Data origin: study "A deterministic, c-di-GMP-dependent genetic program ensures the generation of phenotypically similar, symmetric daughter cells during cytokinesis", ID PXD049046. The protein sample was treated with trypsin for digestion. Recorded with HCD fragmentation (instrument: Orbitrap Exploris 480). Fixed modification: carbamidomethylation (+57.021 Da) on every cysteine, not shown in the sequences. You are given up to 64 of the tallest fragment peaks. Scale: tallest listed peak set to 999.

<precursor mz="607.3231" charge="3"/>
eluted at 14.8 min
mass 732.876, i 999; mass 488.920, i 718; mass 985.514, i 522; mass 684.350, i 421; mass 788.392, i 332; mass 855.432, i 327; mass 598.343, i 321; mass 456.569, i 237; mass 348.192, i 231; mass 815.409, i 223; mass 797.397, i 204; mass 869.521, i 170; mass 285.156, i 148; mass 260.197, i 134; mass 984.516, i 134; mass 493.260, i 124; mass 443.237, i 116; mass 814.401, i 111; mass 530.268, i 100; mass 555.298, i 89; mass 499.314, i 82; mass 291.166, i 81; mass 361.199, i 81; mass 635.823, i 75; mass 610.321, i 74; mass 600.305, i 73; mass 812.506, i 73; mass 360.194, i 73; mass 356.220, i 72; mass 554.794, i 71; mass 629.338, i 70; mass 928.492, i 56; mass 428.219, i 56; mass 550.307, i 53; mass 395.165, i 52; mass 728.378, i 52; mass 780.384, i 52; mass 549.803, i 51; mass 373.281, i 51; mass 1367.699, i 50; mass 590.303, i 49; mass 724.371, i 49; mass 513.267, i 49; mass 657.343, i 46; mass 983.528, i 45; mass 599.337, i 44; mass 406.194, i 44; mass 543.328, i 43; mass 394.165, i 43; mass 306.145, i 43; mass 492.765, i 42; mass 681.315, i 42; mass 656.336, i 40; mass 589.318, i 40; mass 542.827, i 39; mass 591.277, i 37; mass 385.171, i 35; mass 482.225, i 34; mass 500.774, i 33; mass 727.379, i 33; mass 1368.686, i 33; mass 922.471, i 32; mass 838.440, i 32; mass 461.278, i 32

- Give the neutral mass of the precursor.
  1818.947 Da, obtained as 3 × (m/z − 1.00728).

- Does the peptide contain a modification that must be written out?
  No.

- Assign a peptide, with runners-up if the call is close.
  LIEPPASEKPEVSPGNR (secure)

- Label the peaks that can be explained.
  356.220 is b3; 385.171 is PASE internal; 428.219 is y8^2+; 443.237 is y4; 482.225 is PPASE internal; 488.920 is y14^3+; 513.267 is PASEK internal; 530.268 is y5; 600.305 is y11^2+; 610.321 is PPASEK internal; 629.338 is y6; 635.823 is y12^2+; 684.350 is y13^2+; 732.876 is y14^2+; 788.392 is y15-18^2+; 797.397 is y15^2+; 855.432 is y8; 983.528 is y9; 1367.699 is y13